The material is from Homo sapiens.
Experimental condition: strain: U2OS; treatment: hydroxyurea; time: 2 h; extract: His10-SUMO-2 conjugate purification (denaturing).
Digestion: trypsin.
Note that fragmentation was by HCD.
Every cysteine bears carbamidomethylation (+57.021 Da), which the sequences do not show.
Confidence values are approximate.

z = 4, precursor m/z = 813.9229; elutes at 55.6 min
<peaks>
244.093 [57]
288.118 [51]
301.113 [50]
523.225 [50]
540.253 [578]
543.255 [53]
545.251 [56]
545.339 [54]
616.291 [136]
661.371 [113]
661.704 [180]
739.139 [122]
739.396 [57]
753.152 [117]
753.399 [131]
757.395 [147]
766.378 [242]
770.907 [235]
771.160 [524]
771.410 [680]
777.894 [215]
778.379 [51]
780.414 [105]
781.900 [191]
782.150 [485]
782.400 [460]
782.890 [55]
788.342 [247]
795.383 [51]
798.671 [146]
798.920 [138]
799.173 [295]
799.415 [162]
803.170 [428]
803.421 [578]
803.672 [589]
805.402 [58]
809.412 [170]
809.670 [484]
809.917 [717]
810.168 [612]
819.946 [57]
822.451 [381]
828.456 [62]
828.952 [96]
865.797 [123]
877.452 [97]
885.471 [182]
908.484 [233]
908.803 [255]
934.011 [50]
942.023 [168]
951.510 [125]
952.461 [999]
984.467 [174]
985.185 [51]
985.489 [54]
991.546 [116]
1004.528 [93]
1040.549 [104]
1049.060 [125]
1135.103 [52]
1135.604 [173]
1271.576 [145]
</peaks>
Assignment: [Carbamyl]-EAGTKEEPVTADVINPMALRQREELREK
Probability: 90%
Next best: none close
PTMs: carbamylation on the N-terminus
Molecular formula: C136H230N42O48S
Precursor mass error: +1.7 ppm
Bond coverage: 14 of 27
Observed mass: 3251.662 Da
Order taken from the database: T4-K5, P8-V9, P16-R22, L25-K28
Ions assigned: 244.093 [b2], 288.118 [int TAD], 301.113 [b3], 543.255 [b10^2+], 545.339 [y4], 661.371 [y16^3+], 661.704 [y16^3+ 13C], 753.152 [y26^4+], 753.399 [y26^4+ 13C], 770.907 [y27^4+], 771.160 [y27^4+ 13C], 771.410 [y12-NH3^2+], 788.342 [b7], 803.421 [y6], 809.412 [p-H2O^4+], 809.670 [p-NH3^4+], 809.917 [p-NH3^4+ 13C], 810.168 [p-NH3^4+ 13C2], 819.946 [y13-NH3^2+], 822.451 [y21^3+], 828.456 [y13^2+], 828.952 [y13^2+ 13C], 885.471 [y14^2+], 908.484 [y23^3+], 942.023 [y15^2+], 984.467 [b9], 991.546 [y16^2+], 1040.549 [y17-NH3^2+], 1049.060 [y17^2+], 1135.103 [y19^2+], 1271.576 [b12]